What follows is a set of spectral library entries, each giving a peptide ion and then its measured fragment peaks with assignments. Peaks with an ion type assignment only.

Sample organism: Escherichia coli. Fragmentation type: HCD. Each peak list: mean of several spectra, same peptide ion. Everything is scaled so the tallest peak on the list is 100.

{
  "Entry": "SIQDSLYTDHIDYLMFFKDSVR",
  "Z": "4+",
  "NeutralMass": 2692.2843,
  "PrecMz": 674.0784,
  "mzs": [201.125,230.115,244.095,244.131,331.127,361.223,376.212,427.186,449.746,476.252,515.268,586.330,604.347,629.646,684.001,710.854,751.414,767.397,789.391,835.928,893.442,898.485,943.966,1025.498,1029.527,1125.561,1142.609,1305.675,1420.703,1533.789],
  "intensities": [86.8,16.5,35.2,49.5,15.4,47.4,16.8,17.1,25.2,49.4,22.4,25.9,59.7,20.0,37.1,18.4,88.7,20.8,28.6,34.5,24.6,100.0,46.2,49.2,78.6,20.3,24.7,22.6,51.0,19.2],
  "label": ["b2+","y4-NH3++","internal QD","internal KD","internal QDS","y3+","y6++","b4-NH3+","y7++","y4+","y8++","y5-H2O+","y5+","y15+++","y16+++","y11++","y6+","y12++","b7-H2O+","y13++","y14++","y7+","y15++","y16++","y8+","y18++","y9+","y10+","y11+","y12+"]
}
P(correct): 99%

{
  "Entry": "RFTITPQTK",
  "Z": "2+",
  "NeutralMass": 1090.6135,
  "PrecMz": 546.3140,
  "mzs": [101.071,120.081,129.102,130.086,147.113,228.135,230.150,248.161,359.192,405.225,473.276,490.314,518.310,591.362,601.346,602.340,619.357,816.473,844.465],
  "intensities": [16.7,30.2,62.0,35.1,55.7,25.4,11.0,38.6,9.6,14.2,15.7,17.5,32.9,32.4,35.5,13.2,100.0,34.4,28.4],
  "label": ["imm. Q","imm. F","y1-H2O+","y1-NH3+","y1+","y4-H2O++","y2-H2O+","y2+","y3-NH3+","b3+","y4+","a4+","b4+","a5+","b5-H2O+","b5-H2O+ iso1","b5+","a7+","b7+"]
}
P(correct): 99%

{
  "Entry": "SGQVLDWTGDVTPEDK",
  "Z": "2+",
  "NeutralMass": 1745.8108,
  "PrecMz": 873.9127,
  "mzs": [101.072,145.061,147.113,159.092,183.113,185.165,186.087,200.140,201.123,213.160,227.103,228.134,245.124,262.140,273.119,285.156,328.188,342.130,344.194,354.179,355.161,372.188,443.175,457.276,468.246,470.221,485.275,488.236,571.272,582.287,589.283,600.296,688.359,769.348,786.372,803.374,860.401,861.391,869.409,870.394,887.425,888.414,961.449,1147.527,1244.545,1262.557,1375.642,1474.705],
  "intensities": [30.2,12.4,5.2,7.8,2.2,2.1,6.1,4.3,2.1,1.9,2.0,2.1,2.5,18.8,94.0,2.1,2.2,5.6,16.6,2.6,6.8,44.5,2.0,6.7,4.2,7.6,12.0,100.0,5.1,2.2,33.2,5.9,11.0,1.9,5.9,5.1,32.1,4.2,2.0,2.0,3.9,4.3,34.0,35.0,2.6,48.3,41.7,12.0],
  "label": ["imm. Q","b2+","y1+","imm. W","internal VT-H2O","internal VL-CO","internal GQ","internal QV-CO","internal VT","internal VL","internal PE","internal QV","a3+","y2+","b3+","internal GQV","internal VLD","internal PED","a4+","b4-H2O+","b4-NH3+","b4+","internal TPED","a5+","b5-NH3+","y4-H2O+","b5+","y4+","y5-H2O+","b6-H2O+","y5+","b6+","y6+","b7-NH3+","b7+","y7+","y8+","y8+ iso1","b8-H2O+","b8-NH3+","b8+","b8+ iso1","y9+","y10+","y11-H2O+","y11+","y12+","y13+"]
}
P(correct): 99%

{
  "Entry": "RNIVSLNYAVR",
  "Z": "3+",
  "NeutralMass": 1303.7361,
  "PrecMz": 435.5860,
  "mzs": [158.093,175.120,271.152,274.188,345.225,356.242,384.237,455.309,483.306,508.290,542.343,552.327,570.338,605.306,622.332,655.427,683.423,797.464,805.423,822.450],
  "intensities": [15.3,83.4,28.1,28.3,60.5,47.3,100.0,18.8,32.8,65.3,18.5,60.1,79.1,32.7,83.2,23.3,24.3,26.0,29.7,29.1],
  "label": ["y1-NH3+","y1+","b2+","y2+","y3+","a3+","b3+","a4+","b4+","y4+","a5+","b5-H2O+","b5+","y5-NH3+","y5+","a6+","b6+","b7+","y7-NH3+","y7+"]
}
P(correct): 99%

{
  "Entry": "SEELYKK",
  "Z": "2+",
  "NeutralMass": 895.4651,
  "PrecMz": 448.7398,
  "mzs": [129.100,130.085,136.074,147.111,189.085,199.068,217.079,243.133,275.204,292.162,346.121,396.214,438.269,551.350,662.384,680.391,809.438],
  "intensities": [71.4,19.7,19.7,34.4,100.0,7.5,74.5,9.8,31.6,34.2,22.5,25.3,25.8,29.5,18.3,83.9,9.1],
  "label": ["y1-H2O+","y1-NH3+","imm. Y","y1+","a2+","b2-H2O+","b2+","internal EL","y2+","internal YK","b3+","y6-H2O++","y3+","y4+","y5-H2O+","y5+","y6+"]
}
P(correct): 99%

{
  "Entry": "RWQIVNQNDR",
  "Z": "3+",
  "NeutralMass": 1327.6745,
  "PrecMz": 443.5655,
  "mzs": [101.071,112.087,158.093,175.119,236.127,290.146,343.187,387.161,404.188,454.219,471.246,515.219,532.247,556.334,567.303,584.330,629.263,646.289,655.404,683.398,728.331,745.357],
  "intensities": [14.7,4.4,4.6,49.7,4.6,6.0,14.9,8.0,16.8,4.4,100.0,8.0,19.1,54.7,4.7,72.3,25.3,86.6,8.0,9.7,7.4,13.9],
  "label": ["imm. Q","imm. R-NH3","y1-NH3+","y1+","b3++","y2+","b2+","y3-NH3+","y3+","b3-NH3+","b3+","y4-NH3+","y4+","a4+","b4-NH3+","b4+","y5-NH3+","y5+","a5+","b5+","y6-NH3+","y6+"]
}
P(correct): 99%